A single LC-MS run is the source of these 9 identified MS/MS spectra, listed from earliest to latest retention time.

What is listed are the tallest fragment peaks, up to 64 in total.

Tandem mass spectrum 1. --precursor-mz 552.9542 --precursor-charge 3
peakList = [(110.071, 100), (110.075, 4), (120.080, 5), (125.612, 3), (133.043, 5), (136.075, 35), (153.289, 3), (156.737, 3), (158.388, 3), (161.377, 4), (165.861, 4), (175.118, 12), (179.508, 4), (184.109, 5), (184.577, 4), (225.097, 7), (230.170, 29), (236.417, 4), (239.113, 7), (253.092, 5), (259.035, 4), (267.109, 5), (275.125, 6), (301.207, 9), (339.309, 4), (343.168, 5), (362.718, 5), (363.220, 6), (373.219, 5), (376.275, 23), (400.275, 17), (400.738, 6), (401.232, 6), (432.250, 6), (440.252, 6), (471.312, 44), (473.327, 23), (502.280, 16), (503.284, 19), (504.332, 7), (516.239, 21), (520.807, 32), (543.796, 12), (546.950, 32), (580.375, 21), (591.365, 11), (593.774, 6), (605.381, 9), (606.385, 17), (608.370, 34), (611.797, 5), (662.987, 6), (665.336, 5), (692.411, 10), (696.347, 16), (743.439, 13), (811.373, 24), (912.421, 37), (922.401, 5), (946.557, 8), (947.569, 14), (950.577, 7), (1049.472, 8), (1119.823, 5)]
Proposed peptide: (+229.16)-AVAHHTDC(+57.02)TFIR
Match confidence: 0.99
Modified residues: a TMT 6/10/11-plex tag on the N-terminus and carbamidomethylation on C8
Elemental formula: C69[13C]4H114N21[15N]O20S
Calculated monoisotopic mass: 1655.8405 Da
Bond coverage: 9 of 11
Protein: Proteasome 26S subunit, ATPase 5 (PSMC5, A0ABI7XDB5)
Peak annotations: 110.07 H immonium, 120.08 F immonium, 133.04 C(cam) immonium, 175.12 y1, 230.17 intact tag, 239.11 internal-HT, 275.13 internal-HH, 301.21 b1, 373.22 b5^2+, 400.28 b2, 471.31 b3, 516.24 y8-H2O^2+, 546.95 precursor-H2O^3+, 580.38 a4, 593.77 y9^2+, 608.37 b4, 611.80 b9^2+, 696.35 y5, 811.37 y6, 912.42 y7, 1049.47 y8

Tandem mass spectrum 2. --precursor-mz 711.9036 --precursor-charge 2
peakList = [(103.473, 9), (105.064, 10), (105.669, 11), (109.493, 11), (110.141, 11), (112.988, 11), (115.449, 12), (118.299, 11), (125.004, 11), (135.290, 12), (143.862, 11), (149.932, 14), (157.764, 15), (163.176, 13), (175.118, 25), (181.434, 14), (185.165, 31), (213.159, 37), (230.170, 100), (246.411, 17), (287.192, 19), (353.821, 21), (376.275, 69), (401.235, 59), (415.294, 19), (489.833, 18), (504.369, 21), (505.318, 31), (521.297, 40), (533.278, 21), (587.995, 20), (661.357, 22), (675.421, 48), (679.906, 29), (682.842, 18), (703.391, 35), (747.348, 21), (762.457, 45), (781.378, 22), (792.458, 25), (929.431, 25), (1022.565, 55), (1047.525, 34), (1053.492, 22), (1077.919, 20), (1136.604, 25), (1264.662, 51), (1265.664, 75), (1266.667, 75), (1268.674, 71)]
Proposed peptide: (+229.16)-GNPYSGLEK(+229.16)
Match confidence: 0.99
Modified residues: a TMT 6/10/11-plex tag on the N-terminus and a TMT 6/10/11-plex tag on K9
Elemental formula: C58[13C]8H105N13[15N]2O19
Calculated monoisotopic mass: 1421.7920 Da
Bond coverage: 6 of 8
Protein: Anoctamin (ANO6, A0ABI8AKQ5)
Peak annotations: 230.17 intact tag, 287.19 b1, 376.28 y1, 401.24 b2, 505.32 y2, 661.36 b4, 675.42 y4, 703.39 precursor-NH3^2+, 762.46 y5, 1022.57 y7, 1047.53 b8, 1136.60 y8

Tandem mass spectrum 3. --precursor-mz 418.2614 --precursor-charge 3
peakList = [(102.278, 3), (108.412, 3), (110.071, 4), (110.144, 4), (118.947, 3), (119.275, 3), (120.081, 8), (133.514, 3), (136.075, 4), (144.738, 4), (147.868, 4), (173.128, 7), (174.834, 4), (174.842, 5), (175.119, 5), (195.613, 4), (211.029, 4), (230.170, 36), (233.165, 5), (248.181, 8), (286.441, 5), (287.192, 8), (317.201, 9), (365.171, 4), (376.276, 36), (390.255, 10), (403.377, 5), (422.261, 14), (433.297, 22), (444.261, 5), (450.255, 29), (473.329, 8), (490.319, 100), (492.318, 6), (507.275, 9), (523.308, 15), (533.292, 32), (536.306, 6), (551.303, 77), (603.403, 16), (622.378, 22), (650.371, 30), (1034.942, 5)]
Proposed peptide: (+229.16)-GYTVLGGK(+229.16)
Match confidence: 0.99
Modified residues: a TMT 6/10/11-plex tag on the N-terminus and a TMT 6/10/11-plex tag on K8
Elemental formula: C52[13C]8H99N11[15N]2O15
Calculated monoisotopic mass: 1251.7593 Da
Bond coverage: 7 of 7
Protein: Fatty acid synthase (FASN, A0ABI7YDG3)
Peak annotations: 136.08 Y immonium, 230.17 intact tag, 287.19 b1, 376.28 y1, 422.26 a2, 433.30 y2, 450.26 b2, 490.32 y3, 523.31 a3, 533.29 b3-H2O, 551.30 b3, 603.40 y4, 622.38 a4, 650.37 b4

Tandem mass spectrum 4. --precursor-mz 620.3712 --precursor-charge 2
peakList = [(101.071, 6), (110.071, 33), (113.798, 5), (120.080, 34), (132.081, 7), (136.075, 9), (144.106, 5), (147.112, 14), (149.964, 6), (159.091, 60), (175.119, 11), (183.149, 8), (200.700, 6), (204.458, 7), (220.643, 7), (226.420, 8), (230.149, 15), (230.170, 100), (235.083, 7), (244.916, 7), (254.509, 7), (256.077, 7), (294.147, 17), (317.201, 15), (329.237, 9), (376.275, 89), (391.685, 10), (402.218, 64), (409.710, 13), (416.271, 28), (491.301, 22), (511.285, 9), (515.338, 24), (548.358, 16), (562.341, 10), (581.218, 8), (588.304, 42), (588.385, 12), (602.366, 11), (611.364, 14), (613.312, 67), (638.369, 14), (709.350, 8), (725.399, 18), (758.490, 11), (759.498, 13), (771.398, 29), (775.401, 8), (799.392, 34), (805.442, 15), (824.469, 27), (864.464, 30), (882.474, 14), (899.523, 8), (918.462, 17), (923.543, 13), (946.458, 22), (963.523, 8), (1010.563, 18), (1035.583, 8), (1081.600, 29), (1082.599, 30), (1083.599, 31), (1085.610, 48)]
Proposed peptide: (+229.16)-SVVSFDK(+229.16)
Match confidence: 0.99
Modified residues: a TMT 6/10/11-plex tag on the N-terminus and a TMT 6/10/11-plex tag on K7
Elemental formula: C51[13C]8H96N10[15N]2O16
Calculated monoisotopic mass: 1238.7276 Da
Bond coverage: 6 of 6
Protein: Scaffold attachment factor B (SAFB, A0ABI7ZQH9)
Peak annotations: 120.08 F immonium, 230.17 intact tag, 317.20 b1, 376.28 y1, 416.27 b2, 491.30 y2, 515.34 b3, 602.37 b4, 611.36 precursor-H2O^2+, 638.37 y3, 725.40 y4, 824.47 y5, 864.46 b6, 923.54 y6

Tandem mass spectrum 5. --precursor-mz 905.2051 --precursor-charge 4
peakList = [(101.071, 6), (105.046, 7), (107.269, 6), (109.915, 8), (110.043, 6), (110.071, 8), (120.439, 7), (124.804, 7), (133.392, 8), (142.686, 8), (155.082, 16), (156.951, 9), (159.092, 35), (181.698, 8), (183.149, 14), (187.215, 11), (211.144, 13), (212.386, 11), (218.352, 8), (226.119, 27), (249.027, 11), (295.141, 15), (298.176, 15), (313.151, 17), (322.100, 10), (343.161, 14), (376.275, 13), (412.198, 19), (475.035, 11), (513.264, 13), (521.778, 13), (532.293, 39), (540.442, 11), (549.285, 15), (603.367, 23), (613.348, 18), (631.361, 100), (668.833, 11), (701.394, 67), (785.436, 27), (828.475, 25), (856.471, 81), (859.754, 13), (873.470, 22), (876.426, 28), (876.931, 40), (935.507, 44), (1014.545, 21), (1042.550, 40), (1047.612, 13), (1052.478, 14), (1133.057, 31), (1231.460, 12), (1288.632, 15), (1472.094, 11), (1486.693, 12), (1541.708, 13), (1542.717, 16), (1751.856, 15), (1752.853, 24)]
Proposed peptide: (+229.16)-SQSVPGAWPGASPLSSQPLSGSSC(+57.02)QPHPLTQSR
Match confidence: 0.90
Modified residues: a TMT 6/10/11-plex tag on the N-terminus and carbamidomethylation on C24
Elemental formula: C152[13C]4H246N45[15N]O51S
Calculated monoisotopic mass: 3616.7895 Da
Bond coverage: 9 of 32
Protein: Tensin 1 (TNS1, A0ABI7Y9K7)
Peak annotations: 101.07 Q immonium, 110.07 H immonium, 155.08 internal-PG, 159.09 W immonium, 183.15 internal-PL-CO, 211.14 internal-PL, 226.12 internal-QP, 295.14 internal-SQP-H2O, 298.18 internal-SPL, 313.15 internal-SQP, 412.20 internal-PGAW, 513.26 internal-PLSSQ, 532.29 b3, 603.37 a4, 613.35 b4-H2O, 631.36 b4, 701.39 y6, 785.44 b6, 828.48 a7, 856.47 b7, 876.43 y16^2+, 876.93 y16^2+ iso1, 935.51 y8, 1042.55 b8, 1288.63 y25^2+, 1541.71 y14, 1542.72 y14 iso1, 1751.86 y16, 1752.85 y16 iso1

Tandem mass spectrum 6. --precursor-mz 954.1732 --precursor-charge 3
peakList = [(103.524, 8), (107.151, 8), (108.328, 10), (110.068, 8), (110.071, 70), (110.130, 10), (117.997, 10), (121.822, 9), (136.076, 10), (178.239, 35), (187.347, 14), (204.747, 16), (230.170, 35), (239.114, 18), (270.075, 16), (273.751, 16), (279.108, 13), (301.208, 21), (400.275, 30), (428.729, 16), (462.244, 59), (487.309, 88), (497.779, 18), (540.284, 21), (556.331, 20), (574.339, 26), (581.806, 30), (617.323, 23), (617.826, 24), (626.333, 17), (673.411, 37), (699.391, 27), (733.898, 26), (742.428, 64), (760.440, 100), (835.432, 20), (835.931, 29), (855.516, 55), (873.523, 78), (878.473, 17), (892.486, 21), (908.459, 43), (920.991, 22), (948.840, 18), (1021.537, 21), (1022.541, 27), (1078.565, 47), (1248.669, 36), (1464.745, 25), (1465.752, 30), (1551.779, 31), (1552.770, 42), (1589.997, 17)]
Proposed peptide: (+229.16)-AVSSVSLPTTHSSEGLGLGSTGNFIGR
Match confidence: 0.99
Modified residues: a TMT 6/10/11-plex tag on the N-terminus
Elemental formula: C120[13C]4H203N34[15N]O42
Calculated monoisotopic mass: 2859.4929 Da
Bond coverage: 14 of 26
Protein: Eukaryotic translation initiation factor 2 alpha kinase 2 (EIF2AK2, A0ABI7XKS8)
Peak annotations: 110.07 H immonium, 230.17 intact tag, 239.11 internal-TH, 301.21 b1, 400.28 b2, 487.31 b3, 556.33 b4-H2O, 574.34 b4, 673.41 b5, 742.43 b6-H2O, 760.44 b6, 835.43 b15^2+, 835.93 b15^2+ iso1, 855.52 b7-H2O, 873.52 b7, 908.46 y9, 1021.54 y10, 1022.54 y10 iso1, 1078.57 y11, 1248.67 y13, 1464.75 y15, 1465.75 y15 iso1, 1551.78 y16, 1552.77 y16 iso1

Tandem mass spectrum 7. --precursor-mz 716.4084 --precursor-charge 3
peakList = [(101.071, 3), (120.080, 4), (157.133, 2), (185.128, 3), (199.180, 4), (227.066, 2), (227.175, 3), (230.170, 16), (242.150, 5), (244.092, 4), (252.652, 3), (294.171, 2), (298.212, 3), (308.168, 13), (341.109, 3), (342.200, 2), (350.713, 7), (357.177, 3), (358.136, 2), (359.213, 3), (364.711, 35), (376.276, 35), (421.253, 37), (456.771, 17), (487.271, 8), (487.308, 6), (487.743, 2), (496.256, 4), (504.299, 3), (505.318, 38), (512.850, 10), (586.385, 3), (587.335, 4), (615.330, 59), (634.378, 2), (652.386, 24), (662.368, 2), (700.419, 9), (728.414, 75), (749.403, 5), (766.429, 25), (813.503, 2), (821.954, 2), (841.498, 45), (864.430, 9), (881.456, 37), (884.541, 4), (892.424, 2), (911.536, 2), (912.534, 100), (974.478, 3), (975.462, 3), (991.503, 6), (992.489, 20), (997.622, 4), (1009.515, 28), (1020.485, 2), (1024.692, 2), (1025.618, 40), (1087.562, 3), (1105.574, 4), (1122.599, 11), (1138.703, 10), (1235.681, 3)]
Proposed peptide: (+229.16)-EQQILALLQDNFEK(+229.16)
Match confidence: 0.99
Modified residues: a TMT 6/10/11-plex tag on the N-terminus and a TMT 6/10/11-plex tag on K14
Elemental formula: C91[13C]8H161N21[15N]2O29
Calculated monoisotopic mass: 2146.2040 Da
Bond coverage: 13 of 13
Protein: Endoribonuclease LACTB2 (LACTB2, A0ABI7W6X0)
Peak annotations: 101.07 Q immonium, 120.08 F immonium, 157.13 internal-LA-CO, 185.13 internal-LA, 199.18 internal-IL-CO, 227.18 internal-IL, 230.17 intact tag, 242.15 internal-QI, 244.09 internal-QD, 298.21 internal-ILA, 357.18 internal-LQD, 358.14 internal-QDN, 359.21 b1, 376.28 y1, 487.27 b2, 487.31 y2-H2O, 496.26 y6-H2O^2+, 505.32 y2, 587.34 a3, 615.33 b3, 634.38 y3-H2O, 652.39 y3, 700.42 a4, 728.41 b4, 749.40 y4-NH3, 766.43 y4, 813.50 a5, 841.50 b5, 864.43 y5-NH3, 881.46 y5, 884.54 a6, 912.53 b6, 991.50 y6-H2O, 992.49 y6-NH3, 997.62 a7, 1009.52 y6, 1025.62 b7, 1105.57 y7-NH3, 1122.60 y7, 1138.70 b8, 1235.68 y8

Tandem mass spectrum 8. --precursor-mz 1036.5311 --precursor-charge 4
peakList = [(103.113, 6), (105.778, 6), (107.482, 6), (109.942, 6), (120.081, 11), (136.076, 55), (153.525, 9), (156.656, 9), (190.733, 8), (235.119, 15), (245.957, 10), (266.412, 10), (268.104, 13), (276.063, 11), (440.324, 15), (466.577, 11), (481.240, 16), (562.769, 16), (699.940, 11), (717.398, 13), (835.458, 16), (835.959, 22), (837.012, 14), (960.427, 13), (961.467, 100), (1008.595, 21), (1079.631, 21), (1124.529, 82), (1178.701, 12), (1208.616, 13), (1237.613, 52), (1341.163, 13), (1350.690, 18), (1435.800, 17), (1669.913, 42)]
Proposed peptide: (+229.16)-ELTGSEDYLLLAC(+57.02)DGFFDVVPHQEVAGLVQSHLVR
Match confidence: 0.90
Modified residues: a TMT 6/10/11-plex tag on the N-terminus and carbamidomethylation on C13
Elemental formula: C183[13C]4H289N46[15N]O57S
Calculated monoisotopic mass: 4142.0986 Da
Bond coverage: 10 of 34
Protein: PPM-type phosphatase domain-containing protein (PPM1F, A0ABI8A8B7)
Peak annotations: 120.08 F immonium, 136.08 Y immonium, 235.12 internal-PH, 276.06 internal-C(+57.02)D, 717.40 b5, 835.46 y15^2+, 835.96 y15^2+ iso1, 961.47 b7, 1008.60 y9, 1079.63 y10, 1124.53 b8, 1178.70 y11, 1237.61 b9, 1350.69 b10, 1435.80 y13, 1669.91 y15

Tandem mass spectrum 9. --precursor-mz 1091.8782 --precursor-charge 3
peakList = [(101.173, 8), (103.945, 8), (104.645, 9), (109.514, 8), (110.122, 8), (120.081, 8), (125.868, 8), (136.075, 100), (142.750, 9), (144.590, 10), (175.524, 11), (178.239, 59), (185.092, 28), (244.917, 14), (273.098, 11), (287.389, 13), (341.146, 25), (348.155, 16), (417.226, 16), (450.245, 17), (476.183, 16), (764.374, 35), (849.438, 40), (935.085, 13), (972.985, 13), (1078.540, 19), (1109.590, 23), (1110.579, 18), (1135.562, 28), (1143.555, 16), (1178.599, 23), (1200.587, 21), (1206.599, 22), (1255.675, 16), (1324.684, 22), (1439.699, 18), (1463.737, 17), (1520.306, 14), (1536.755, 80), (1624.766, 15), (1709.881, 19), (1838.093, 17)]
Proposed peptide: (+42.01)-AAYPYRPGPGAGPAGGAALPDQSFLWNVFQR
Match confidence: 0.90
Modified residues: acetylation on the N-terminus
Elemental formula: C152H217N41O41
Calculated monoisotopic mass: 3272.6156 Da
Bond coverage: 13 of 30
Protein: EF-hand domain-containing protein (ABHD5, A0ABI7VPP0)
Peak annotations: 120.08 F immonium, 136.08 Y immonium, 185.09 b2, 341.15 internal-PDQ, 348.16 b3, 417.23 internal-PYR, 450.25 y3, 764.37 b6, 849.44 y6, 1109.59 y8, 1143.56 b11, 1178.60 y23^2+, 1200.59 b12, 1324.68 y10, 1439.70 y11, 1463.74 y28^2+, 1536.76 y12, 1624.77 b18

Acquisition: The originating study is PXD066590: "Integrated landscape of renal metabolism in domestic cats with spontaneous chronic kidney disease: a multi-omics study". Sample organism: Felis catus. Experimental condition: material: kidney medulla. Enzyme: trypsin. MS used: Orbitrap Fusion Lumos.